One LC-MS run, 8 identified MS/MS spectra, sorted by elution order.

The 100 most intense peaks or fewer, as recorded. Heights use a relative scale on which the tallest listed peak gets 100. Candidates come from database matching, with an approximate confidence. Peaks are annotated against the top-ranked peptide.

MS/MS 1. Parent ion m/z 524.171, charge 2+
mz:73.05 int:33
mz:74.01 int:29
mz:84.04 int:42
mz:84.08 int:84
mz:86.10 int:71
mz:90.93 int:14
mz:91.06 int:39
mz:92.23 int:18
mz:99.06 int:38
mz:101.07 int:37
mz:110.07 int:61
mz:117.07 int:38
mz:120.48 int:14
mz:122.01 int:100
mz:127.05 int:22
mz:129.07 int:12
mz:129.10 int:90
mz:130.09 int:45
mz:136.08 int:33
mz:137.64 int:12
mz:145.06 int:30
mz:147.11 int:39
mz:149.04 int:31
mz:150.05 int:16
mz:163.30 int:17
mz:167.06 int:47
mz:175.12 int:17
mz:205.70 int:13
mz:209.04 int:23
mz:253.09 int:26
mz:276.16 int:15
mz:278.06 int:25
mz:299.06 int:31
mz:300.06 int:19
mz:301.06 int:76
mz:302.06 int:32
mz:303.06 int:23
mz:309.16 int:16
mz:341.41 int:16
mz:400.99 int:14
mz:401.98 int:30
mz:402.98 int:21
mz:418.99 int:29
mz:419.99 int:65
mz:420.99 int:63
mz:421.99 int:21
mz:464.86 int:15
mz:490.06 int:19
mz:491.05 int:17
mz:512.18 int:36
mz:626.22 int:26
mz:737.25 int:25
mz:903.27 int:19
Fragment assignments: {"147.11": "y1 +K", "276.16": "y2 +E", "512.18": "y4 +SC[+45.9877]", "626.22": "y5 +N", "903.27": "y7 +C[+45.9877]Q", "145.06": "b2 +GS", "129.10": "y1-H2O", "130.09": "y1-NH3", "737.25": "y6-NH3", "127.05": "b2-H2O", "117.07": "a2", "84.04": "Imm-E-H2O", "84.08": "Imm-K-NH3", "101.07": "Imm-Q"}
Peptide call: GSC[+45.9877]QNSC[+45.9877]EK
ID confidence: fairly confident, 90%

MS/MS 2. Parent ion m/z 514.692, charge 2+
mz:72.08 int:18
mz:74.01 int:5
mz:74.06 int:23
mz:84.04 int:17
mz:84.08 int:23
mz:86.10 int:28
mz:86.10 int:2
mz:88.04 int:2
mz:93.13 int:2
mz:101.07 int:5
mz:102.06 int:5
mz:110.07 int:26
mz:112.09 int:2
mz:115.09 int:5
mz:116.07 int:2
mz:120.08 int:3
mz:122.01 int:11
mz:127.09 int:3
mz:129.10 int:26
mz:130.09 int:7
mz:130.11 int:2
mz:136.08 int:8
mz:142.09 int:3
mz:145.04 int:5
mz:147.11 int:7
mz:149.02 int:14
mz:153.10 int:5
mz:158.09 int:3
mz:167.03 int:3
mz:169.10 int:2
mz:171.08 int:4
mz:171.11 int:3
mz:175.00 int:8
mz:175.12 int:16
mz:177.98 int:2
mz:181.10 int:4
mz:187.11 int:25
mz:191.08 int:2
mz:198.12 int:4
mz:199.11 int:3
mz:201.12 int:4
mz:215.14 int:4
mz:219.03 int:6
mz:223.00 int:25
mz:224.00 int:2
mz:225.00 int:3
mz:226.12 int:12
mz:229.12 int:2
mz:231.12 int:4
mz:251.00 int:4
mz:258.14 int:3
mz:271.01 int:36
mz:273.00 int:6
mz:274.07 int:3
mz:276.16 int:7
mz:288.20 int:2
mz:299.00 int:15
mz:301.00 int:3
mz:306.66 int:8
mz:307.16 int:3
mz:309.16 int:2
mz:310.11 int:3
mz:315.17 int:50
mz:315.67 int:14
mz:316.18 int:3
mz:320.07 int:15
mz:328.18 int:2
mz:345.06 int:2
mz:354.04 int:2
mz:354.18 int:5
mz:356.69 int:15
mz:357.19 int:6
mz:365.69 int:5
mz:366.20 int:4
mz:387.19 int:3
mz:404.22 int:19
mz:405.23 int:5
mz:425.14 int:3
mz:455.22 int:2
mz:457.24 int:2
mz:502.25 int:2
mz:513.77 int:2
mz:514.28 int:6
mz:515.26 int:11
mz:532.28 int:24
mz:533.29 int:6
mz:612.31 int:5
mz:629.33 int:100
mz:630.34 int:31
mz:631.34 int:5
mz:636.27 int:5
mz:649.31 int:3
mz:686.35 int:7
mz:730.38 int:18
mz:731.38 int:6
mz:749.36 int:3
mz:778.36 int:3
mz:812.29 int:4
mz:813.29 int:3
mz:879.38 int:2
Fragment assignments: {"175.12": "y1 +R", "276.16": "y2 +T", "404.22": "y3 +Q", "532.28": "y4 +Q", "629.33": "y5 +P", "315.17": "y5^2", "730.38": "y6 +T", "365.69": "y6^2", "879.38": "y7 +C[+45.9877]", "299.00": "b2 +C[+45.9877]C[+45.9877]", "158.09": "y1-NH3", "387.19": "y3-NH3", "612.31": "y5-NH3", "306.66": "y5-NH3^2", "356.69": "y6-H2O^2", "122.01": "a1", "271.01": "a2", "171.11": "int. TP-CO", "181.10": "int. TP-H2O", "198.12": "int. PQ-CO", "199.11": "int. TP", "226.12": "int. PQ", "354.18": "int. PQQ", "455.22": "int. TPQQ", "74.06": "Imm-T", "84.04": "Imm-Q-NH3", "101.07": "Imm-Q", "112.09": "Imm-R-NH3", "307.16": "y5-NH3^2+i", "315.67": "y5^2+i", "316.18": "y5^2+2i", "366.20": "y6^2+i", "405.23": "y3+i", "533.29": "y4+i", "630.34": "y5+i", "631.34": "y5+2i", "731.38": "y6+i"}
Peptide call: C[+45.9877]C[+45.9877]TPQQTR
ID confidence: fairly confident, 90%

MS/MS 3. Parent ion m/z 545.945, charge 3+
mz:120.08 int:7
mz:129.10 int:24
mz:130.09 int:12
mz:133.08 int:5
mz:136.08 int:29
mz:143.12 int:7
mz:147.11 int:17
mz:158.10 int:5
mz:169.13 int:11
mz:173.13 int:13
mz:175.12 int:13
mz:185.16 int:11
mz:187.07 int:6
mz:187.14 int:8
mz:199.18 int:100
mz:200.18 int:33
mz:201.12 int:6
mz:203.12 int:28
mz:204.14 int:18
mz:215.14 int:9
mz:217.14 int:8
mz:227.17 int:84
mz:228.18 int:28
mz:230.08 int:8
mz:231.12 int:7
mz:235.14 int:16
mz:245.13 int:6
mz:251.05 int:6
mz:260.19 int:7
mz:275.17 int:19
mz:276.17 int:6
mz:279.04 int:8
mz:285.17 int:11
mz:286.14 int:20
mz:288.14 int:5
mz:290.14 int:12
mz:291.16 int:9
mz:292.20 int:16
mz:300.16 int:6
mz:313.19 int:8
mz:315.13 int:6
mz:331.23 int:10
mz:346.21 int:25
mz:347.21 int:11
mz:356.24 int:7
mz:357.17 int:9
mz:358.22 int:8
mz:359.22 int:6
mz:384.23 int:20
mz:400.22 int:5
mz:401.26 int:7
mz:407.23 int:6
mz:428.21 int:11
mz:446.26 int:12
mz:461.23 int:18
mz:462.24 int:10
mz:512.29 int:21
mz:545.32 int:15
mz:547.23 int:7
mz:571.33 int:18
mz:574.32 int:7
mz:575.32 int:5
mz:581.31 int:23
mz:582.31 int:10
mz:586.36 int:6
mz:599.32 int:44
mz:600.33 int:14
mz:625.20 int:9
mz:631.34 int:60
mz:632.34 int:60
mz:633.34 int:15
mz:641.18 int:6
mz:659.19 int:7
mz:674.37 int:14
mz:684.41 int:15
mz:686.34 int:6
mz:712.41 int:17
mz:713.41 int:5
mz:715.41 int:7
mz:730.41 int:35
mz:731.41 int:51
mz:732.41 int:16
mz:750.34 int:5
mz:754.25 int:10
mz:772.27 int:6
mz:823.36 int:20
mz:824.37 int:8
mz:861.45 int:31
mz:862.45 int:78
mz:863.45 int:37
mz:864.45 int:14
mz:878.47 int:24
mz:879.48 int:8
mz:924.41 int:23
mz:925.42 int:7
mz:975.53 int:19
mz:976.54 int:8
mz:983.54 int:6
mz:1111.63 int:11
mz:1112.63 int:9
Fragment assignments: {"147.11": "y1 +K", "260.19": "y2 +L", "331.23": "y3 +A", "446.26": "y4 +D", "674.37": "y6 +EV", "823.36": "y7 +C[+45.9877]", "924.41": "y8 +T", "285.17": "b2 +RQ", "384.23": "b3 +V", "512.29": "b4 +Q", "599.32": "b5 +S", "300.16": "b5^2", "712.41": "b6 +L", "407.23": "b7^2 +T", "129.10": "y1-H2O", "130.09": "y1-NH3", "581.31": "b5-H2O", "291.16": "b5-H2O^2", "356.24": "a3", "571.33": "a5", "684.41": "a6", "286.14": "int. VDA", "600.33": "b5+i", "713.41": "b6+i", "824.37": "y7+i", "925.42": "y8+i"}
Peptide call: RQVQSLTC[+45.9877]EVDALK
ID confidence: fairly confident, 90%

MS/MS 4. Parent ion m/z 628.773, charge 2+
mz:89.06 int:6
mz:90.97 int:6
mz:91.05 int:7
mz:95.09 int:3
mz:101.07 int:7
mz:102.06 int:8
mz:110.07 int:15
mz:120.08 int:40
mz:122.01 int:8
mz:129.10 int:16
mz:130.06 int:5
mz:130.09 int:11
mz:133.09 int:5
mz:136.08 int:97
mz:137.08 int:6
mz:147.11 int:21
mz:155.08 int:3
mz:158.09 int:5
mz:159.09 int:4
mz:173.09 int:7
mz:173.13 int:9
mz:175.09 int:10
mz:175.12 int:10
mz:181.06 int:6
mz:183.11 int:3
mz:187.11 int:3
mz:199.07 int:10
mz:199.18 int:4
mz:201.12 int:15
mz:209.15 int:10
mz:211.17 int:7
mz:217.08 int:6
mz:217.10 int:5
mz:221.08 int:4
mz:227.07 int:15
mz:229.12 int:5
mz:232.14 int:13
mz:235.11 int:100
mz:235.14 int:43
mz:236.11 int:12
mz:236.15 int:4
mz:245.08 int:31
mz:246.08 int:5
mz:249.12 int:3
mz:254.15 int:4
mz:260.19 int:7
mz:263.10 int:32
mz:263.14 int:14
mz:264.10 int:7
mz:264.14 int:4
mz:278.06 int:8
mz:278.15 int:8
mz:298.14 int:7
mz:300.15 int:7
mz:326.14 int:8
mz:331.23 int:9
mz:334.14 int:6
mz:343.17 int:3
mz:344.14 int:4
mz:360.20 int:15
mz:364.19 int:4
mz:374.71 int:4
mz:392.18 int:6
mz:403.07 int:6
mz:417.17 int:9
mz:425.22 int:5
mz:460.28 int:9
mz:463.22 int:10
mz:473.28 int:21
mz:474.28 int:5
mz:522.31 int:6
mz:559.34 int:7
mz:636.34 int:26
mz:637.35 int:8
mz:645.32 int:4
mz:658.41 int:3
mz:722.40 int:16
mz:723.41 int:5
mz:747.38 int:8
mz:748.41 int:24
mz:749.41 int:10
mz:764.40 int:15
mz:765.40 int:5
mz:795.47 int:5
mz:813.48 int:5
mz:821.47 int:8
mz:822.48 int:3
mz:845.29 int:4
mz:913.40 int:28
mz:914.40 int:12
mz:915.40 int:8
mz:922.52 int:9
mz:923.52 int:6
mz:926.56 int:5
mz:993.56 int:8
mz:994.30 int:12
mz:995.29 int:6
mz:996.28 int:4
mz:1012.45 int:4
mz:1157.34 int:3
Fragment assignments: {"175.12": "y1 +R", "232.14": "y2 +G", "360.20": "y3 +Q", "473.28": "y4 +L", "636.34": "y5 +Y", "764.40": "y6 +Q", "913.40": "y7 +C[+45.9877]", "245.08": "b2 +ED", "344.14": "b3 +V", "158.09": "y1-NH3", "343.17": "y3-NH3", "747.38": "y6-NH3", "227.07": "b2-H2O", "326.14": "b3-H2O", "102.06": "a1", "217.08": "a2", "101.07": "Imm-Q", "136.08": "Imm-Y", "137.08": "Imm-Y+i", "246.08": "b2+i", "474.28": "y4+i", "637.35": "y5+i", "914.40": "y7+i", "915.40": "y7+2i"}
Peptide call: EDVC[+45.9877]QYLQGR
ID confidence: fairly confident, 90%
Probably co-isolated: DFATVYVEAIK, charge 2, m/z 628.33; its peaks: y1 147.11, y2 260.19, b2 263.10, y3 331.23, b3 334.14, y4 460.28, y5 559.34, y6 722.40, y7 821.47, y8 922.52, y9 993.56

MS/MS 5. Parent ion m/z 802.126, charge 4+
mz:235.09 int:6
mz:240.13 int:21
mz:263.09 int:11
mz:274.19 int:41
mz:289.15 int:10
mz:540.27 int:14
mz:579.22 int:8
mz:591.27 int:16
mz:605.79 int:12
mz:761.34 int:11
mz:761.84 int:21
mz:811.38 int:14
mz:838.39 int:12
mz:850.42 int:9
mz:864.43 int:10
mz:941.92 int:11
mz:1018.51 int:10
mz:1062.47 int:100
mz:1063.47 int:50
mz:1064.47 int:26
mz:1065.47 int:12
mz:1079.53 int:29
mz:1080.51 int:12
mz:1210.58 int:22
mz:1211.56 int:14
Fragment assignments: {"274.19": "y2 +VR", "591.27": "y5 +SDD", "1062.47": "y10", "761.34": "y14^2", "941.92": "y17^2 +C[+45.9877]LV", "838.39": "b7", "1079.53": "b9 +LQ", "540.27": "b9^2", "1210.58": "b10 +M", "605.79": "b10^2", "263.09": "int. LC[+45.9877]", "1063.47": "y10+i", "1064.47": "y10+2i", "1065.47": "y10+3i"}
Peptide call: DVMQNHLLQMLC[+45.9877]LVAMEKPASTDSDDVR
ID confidence: fairly confident, 90%

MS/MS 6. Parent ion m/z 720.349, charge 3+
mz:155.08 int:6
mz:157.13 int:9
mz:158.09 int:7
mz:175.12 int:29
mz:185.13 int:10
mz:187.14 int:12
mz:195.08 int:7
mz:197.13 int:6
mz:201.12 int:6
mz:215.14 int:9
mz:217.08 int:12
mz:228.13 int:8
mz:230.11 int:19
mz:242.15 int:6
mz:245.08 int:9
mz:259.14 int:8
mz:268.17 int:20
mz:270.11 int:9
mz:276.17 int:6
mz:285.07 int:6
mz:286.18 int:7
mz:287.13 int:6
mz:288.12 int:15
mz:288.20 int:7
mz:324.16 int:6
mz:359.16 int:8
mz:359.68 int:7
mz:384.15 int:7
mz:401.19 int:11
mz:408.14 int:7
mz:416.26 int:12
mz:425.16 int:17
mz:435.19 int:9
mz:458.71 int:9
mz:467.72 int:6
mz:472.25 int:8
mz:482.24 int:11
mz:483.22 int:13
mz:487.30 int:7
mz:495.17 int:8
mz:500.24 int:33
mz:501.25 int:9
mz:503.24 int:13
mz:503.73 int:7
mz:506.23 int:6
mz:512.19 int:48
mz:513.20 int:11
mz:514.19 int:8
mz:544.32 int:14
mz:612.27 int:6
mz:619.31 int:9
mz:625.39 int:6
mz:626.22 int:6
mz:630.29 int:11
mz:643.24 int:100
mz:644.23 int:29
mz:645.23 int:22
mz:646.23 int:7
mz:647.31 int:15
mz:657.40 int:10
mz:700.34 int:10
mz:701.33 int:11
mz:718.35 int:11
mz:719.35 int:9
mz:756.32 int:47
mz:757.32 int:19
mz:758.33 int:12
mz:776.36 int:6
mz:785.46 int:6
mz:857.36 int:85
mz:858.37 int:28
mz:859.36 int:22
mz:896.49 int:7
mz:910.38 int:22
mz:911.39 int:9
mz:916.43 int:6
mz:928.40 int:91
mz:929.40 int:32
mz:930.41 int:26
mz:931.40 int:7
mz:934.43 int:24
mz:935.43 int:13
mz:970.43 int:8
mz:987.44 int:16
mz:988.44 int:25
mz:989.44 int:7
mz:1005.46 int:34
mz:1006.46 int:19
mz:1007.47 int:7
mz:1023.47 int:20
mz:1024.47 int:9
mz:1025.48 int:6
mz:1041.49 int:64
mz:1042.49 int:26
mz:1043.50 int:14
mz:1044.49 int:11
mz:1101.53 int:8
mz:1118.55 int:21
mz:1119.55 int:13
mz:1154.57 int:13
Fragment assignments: {"175.12": "y1 +R", "276.17": "y2 +T", "425.16": "y3 +C[+45.9877]", "512.19": "y4 +S", "643.24": "y5 +M", "756.32": "y6 +L", "857.36": "y7 +T", "928.40": "y8 +A", "1041.49": "y9 +L", "1154.57": "y10 +I", "230.11": "b2 +TQ", "287.13": "b3 +G", "500.24": "b5 +NV", "647.31": "b6 +F", "718.35": "b7 +A", "934.43": "b9 +TD", "1005.46": "b10 +A", "1118.55": "b11 +I", "158.09": "y1-NH3", "408.14": "y3-NH3", "495.17": "y4-NH3", "910.38": "y8-H2O", "1023.47": "y9-H2O", "270.11": "b3-NH3", "384.15": "b4-NH3", "482.24": "b5-H2O", "483.22": "b5-NH3", "630.29": "b6-NH3", "700.34": "b7-H2O", "701.33": "b7-NH3", "987.44": "b10-H2O", "988.44": "b10-NH3", "1101.53": "b11-NH3", "259.14": "a3", "472.25": "a5", "157.13": "int. AI-CO", "185.13": "int. AI", "187.14": "int. TL-CO", "197.13": "int. TL-H2O", "215.14": "int. TL", "217.08": "int. TD", "268.17": "int. LAT-H2O", "286.18": "int. LAT", "288.12": "int. ATD", "359.16": "int. ATDA", "435.19": "int. FATD", "501.25": "b5+i", "513.20": "y4+i", "644.23": "y5+i", "645.23": "y5+2i", "646.23": "y5+3i", "719.35": "b7+i", "757.32": "y6+i", "758.33": "y6+2i", "858.37": "y7+i", "911.39": "y8-H2O+i", "929.40": "y8+i", "930.41": "y8+2i", "931.40": "y8+3i", "935.43": "b9+i", "989.44": "b10-NH3+i", "1006.46": "b10+i", "1024.47": "y9-H2O+i", "1025.48": "y9-H2O+2i", "1042.49": "y9+i", "1043.50": "y9+2i", "1044.49": "y9+3i", "1119.55": "b11+i"}
Peptide call: TQGNVFATDAILATLMSC[+45.9877]TR
ID confidence: fairly confident, 90%

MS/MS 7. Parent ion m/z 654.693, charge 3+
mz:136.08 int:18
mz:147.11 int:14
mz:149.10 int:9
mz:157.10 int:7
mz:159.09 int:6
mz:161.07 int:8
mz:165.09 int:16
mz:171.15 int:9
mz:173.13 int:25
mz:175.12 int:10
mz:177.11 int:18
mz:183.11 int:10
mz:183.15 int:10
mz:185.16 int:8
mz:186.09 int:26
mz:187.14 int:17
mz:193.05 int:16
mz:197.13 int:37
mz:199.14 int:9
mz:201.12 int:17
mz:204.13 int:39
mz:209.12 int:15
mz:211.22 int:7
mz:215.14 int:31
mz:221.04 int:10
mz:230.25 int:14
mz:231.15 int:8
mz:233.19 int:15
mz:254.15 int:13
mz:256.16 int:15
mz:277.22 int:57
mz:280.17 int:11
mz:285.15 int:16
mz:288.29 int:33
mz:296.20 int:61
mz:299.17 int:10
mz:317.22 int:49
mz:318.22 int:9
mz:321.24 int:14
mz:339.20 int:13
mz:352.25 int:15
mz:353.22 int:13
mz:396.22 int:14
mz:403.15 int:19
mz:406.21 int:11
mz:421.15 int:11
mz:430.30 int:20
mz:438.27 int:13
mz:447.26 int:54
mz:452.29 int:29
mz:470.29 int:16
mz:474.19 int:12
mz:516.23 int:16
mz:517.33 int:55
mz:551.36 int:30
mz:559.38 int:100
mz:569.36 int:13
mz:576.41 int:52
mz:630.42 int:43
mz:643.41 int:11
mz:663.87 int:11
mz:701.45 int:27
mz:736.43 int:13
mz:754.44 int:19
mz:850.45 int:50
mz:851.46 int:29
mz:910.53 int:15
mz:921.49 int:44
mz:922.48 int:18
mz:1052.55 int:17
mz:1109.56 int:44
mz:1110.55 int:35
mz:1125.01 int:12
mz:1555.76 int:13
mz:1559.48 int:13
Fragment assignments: {"147.11": "y1 +K", "204.13": "y2 +G", "317.22": "y3 +L", "430.30": "y4 +I", "517.33": "y5 +S", "630.42": "y6 +I", "701.45": "y7 +A", "850.45": "y8 +C[+45.9877]", "921.49": "y9 +A", "1109.56": "y11 +GM", "215.14": "b2 +IT", "470.29": "b5 +VVG", "569.36": "b6 +V", "754.44": "b8 +GQ", "910.53": "b10 +VG", "197.13": "b2-H2O", "296.20": "b3-H2O", "452.29": "b5-H2O", "551.36": "b6-H2O", "736.43": "b8-H2O", "187.14": "a2", "157.10": "int. VG", "171.15": "int. VV-CO", "173.13": "int. TV-CO", "183.11": "int. TV-H2O", "186.09": "int. GQ", "193.05": "int. AC[+45.9877]-CO", "199.14": "int. VV", "201.12": "int. TV", "221.04": "int. AC[+45.9877]", "256.16": "int. VVG", "285.15": "int. VGQ", "421.15": "int. C[+45.9877]AIS", "851.46": "y8+i", "1110.55": "y11+i"}
Peptide call: ITVVGVGQVGMAC[+45.9877]AISILGK
ID confidence: fairly confident, 90%

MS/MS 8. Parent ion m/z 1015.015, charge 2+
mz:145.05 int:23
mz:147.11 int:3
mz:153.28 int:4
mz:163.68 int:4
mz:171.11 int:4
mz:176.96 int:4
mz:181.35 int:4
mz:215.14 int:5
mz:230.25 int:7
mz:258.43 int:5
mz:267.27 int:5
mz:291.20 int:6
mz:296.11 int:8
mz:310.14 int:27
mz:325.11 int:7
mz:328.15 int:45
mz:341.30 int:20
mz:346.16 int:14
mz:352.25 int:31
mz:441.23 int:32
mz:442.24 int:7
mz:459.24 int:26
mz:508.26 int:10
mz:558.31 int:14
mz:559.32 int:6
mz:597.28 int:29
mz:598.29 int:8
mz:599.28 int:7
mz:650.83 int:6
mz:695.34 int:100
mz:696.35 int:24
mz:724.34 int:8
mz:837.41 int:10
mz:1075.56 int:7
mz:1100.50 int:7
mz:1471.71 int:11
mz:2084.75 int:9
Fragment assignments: {"147.11": "y1 +K", "296.11": "y2 +C[+45.9877]", "508.26": "y4 +VL", "724.34": "y6 +SE", "837.41": "y7 +L", "1471.71": "y13", "346.16": "b3 +[+42.0106]-TTT", "459.24": "b4 +L", "558.31": "b5 +V", "328.15": "b3-H2O", "441.23": "b4-H2O", "442.24": "b4-H2O+i", "559.32": "b5+i"}
Peptide call: [+42.0106]-TTTLVSATIFDLSEVLC[+45.9877]K
ID confidence: fairly confident, 90%

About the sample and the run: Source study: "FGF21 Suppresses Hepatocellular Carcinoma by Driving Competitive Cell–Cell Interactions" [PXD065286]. The material is from Canis lupus familiaris. The study asks how oncogenic hepatocytes trigger cell competition through FGF21, and whether S-nitrosylation of ASK1 drives this. This proteomics run maps S-nitrosylated cysteines on FLAG-tagged canine ASK1 from MDCK cells after tetracycline-induced Scrib knockdown. The sample: strain: MDCK; material: cells; genotype: FLAG-tagged ASK1 stable expression with tetracycline-inducible Scrib shRNA; extract: biotin switch, anti-FLAG immunoprecipitation of ASK1, trypsin digest. Enzymatic digestion was performed using trypsin. Run on Q Exactive.